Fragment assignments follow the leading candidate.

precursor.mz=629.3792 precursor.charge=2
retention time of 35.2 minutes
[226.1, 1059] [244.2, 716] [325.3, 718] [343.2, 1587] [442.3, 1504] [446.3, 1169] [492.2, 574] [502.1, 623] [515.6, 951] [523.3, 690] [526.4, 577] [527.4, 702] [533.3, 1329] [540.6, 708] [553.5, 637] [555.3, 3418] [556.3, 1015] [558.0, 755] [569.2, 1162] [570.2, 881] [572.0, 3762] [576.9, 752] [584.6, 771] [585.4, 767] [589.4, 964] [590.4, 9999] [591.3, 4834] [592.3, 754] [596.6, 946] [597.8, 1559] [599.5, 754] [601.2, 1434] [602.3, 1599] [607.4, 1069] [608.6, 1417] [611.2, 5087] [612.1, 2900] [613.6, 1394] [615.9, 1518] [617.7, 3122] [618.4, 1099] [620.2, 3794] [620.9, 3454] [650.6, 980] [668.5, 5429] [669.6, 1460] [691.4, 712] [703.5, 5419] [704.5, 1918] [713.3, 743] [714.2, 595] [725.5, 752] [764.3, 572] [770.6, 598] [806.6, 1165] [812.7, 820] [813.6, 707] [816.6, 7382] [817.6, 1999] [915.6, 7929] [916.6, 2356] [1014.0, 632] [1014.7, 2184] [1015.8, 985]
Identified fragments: 446.3 y_4, 533.3 y_5, 590.4 y_6, 703.5 y_7, 816.6 y_8, 915.6 y_9, 1014.7 y_10, 572.0 y_11²⁺, 244.2 b_2, 343.2 b_3, 442.3 b_4, 555.3 b_5, 668.5 b_6, 725.5 b_7, 812.7 b_8, 226.1 b_2-H2O, 325.3 b_3-H2O, 527.4 a_5, 620.2 prec-H2O²⁺, 556.3 b_5 13C, 591.3 y_6 13C, 669.6 b_6 13C, 704.5 y_7 13C, 817.6 y_8 13C, 916.6 y_9 13C, 1015.8 y_10 13C
Rank 1: DKVVLLGSTVAR (confident, 99%)
Formula: C55H100N16O17 | Monoisotopic mass: 1256.7452 Da | Mass error: -1.1 ppm | Share of listed intensity explained: 62% | Cleavages seen: 8 of 11 | Observed mass: 1256.744 Da | Order not fixed by the main ion series: T9-R12

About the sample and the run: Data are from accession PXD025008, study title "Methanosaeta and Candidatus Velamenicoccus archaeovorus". The sample: run type: fraction series; organism: Methanosaeta and Candidatus Velamenicoccus archaeovorus (enrichment culture); material: cells; medium: methanogenic medium with limonene as carbon source; fraction: gel slice 01. enzyme=trypsin. Acquisition: CID on LTQ Orbitrap Velos. The fragment scans are low resolution (about ±0.5 m/z).